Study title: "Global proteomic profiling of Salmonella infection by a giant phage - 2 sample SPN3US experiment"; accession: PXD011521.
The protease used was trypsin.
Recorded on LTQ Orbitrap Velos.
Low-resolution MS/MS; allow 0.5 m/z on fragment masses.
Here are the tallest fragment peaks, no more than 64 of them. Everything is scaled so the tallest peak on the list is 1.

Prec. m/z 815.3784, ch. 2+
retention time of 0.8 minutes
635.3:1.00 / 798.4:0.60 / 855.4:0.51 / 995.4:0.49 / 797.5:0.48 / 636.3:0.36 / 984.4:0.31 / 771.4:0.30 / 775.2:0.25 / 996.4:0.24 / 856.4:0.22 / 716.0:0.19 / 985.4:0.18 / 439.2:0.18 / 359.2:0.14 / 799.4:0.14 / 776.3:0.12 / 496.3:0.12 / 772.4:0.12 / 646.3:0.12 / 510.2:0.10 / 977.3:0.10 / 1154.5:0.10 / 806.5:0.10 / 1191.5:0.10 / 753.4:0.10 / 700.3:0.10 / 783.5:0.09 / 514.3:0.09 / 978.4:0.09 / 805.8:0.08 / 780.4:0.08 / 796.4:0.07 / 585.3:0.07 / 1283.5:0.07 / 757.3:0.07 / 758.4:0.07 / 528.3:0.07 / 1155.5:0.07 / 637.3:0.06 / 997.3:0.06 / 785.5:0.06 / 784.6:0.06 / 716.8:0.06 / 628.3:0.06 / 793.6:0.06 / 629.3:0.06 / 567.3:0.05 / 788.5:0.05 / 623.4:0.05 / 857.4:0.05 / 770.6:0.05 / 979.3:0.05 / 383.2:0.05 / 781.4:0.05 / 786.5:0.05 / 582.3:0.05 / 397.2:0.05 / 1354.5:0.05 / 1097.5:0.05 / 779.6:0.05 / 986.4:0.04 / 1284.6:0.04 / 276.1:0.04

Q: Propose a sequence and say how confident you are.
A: AQM[Oxidation]EGLEGYPVYTR
Match confidence: 0.99
Other possibilities: none in contention

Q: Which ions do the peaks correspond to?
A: y2 (276.1), y3 (439.2), b6-18 (628.3), y5 (635.3), y5+i (636.3), b6 (646.3), y12(2+) (716.0), b7-18 (757.3), b7 (775.2), b7+i (776.3), y6-18 (780.4), y6 (798.4), y6+i (799.4), prec-18(2+) (806.5), y7 (855.4), y7+i (856.4), b9-18 (977.3), y8 (984.4), y8+i (985.4), b9 (995.4), b9+i (996.4), y9 (1097.5), y10 (1154.5), y10+i (1155.5), b11 (1191.5), y11 (1283.5), y11+i (1284.6), b12 (1354.5)

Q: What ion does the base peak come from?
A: The annotation at m/z 635.3 is y5, which stands for the last 5 residues (PVYTR), charge 1+.

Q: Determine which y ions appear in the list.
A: y2, y3, y5, y6, y7, y8, y9, y10, y11 and y12.

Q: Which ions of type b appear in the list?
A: b6, b7, b9, b11 and b12.

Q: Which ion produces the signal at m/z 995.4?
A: The peak at m/z 995.4 comes from b9, that is, the first 9 residues (AQMEGLEGY), charge 1+.